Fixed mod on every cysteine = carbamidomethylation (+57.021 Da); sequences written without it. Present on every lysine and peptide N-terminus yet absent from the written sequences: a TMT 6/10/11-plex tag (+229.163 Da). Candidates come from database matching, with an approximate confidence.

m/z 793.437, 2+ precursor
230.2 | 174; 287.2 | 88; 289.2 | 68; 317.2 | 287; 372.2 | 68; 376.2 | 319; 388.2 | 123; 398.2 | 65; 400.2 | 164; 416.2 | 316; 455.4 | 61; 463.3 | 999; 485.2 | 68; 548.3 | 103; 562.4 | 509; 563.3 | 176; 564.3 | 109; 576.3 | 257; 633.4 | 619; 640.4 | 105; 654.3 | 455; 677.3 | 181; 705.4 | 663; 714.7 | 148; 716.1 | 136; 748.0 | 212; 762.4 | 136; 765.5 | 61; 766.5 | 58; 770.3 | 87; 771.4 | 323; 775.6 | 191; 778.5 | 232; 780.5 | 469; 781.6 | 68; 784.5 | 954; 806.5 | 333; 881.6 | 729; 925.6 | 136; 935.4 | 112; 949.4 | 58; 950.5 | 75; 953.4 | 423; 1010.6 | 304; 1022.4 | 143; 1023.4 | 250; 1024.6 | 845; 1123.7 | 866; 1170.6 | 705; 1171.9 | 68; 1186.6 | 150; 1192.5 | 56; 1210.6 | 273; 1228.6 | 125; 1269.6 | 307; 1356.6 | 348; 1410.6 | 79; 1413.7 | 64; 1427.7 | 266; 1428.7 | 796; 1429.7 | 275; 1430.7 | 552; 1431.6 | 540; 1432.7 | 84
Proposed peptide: SVCETFAVSK
Conf.: 99%
Modified residues: only the fixed ones
Formula: C64[13C]8H118N14[15N]2O21S
Theoretical neutral mass: 1584.8587 Da
Backbone bonds with an ion: 9 of 9
Protein: Elongator complex protein 3 (ELP3, Q02908)
Protein positions: 275-284
Taxon: Saccharomyces cerevisiae
Order not fixed by the main ion series: none
Annotation: {"289.2": "a1", "317.2": "b1", "376.2": "y1", "388.2": "a2", "398.2": "b2-H2O", "416.2": "b2", "463.3": "y2", "548.3": "a3", "562.4": "y3", "563.3": "y3 M+1", "576.3": "b3", "633.4": "y4", "677.3": "a4", "705.4": "b4", "762.4": "y5-H2O", "780.5": "y5", "781.6": "y5 M+1", "784.5": "precursor-H2O²⁺", "806.5": "b5", "881.6": "y6", "935.4": "b6-H2O", "953.4": "b6", "1010.6": "y7", "1123.7": "b8", "1170.6": "y8", "1192.5": "b9-H2O", "1210.6": "b9", "1269.6": "y9"}

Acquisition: The sample under study is from Saccharomyces cerevisiae. Conditions of this sample: run type: fraction series; method: TMT 2-plex, multinotch SPS-MS3, Orbitrap Fusion; fraction: super-fraction 6. Fragments were measured at unit resolution, so match them within 0.5 m/z.